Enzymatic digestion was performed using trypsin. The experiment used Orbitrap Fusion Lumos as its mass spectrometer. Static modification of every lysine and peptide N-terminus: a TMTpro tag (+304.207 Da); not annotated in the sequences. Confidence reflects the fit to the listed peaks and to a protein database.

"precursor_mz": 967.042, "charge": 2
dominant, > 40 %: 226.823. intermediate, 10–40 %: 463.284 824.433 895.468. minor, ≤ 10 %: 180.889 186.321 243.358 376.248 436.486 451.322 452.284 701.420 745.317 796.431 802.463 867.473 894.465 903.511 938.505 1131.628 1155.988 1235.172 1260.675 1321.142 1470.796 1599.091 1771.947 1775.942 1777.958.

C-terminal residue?
K, lysine.

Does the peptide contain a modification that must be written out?
Nope.

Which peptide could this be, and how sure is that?
GTPIEVETTSYK (high)

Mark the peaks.
451.322 (y1), 701.420 (y3), 903.511 (y5), 1260.675 (y8), 1470.796 (y10), 463.284 (b2), 802.463 (b5), 1131.628 (b8)

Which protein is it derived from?
Major outer membrane protein (Bd0427, Q6MQN4), residues 222 to 233.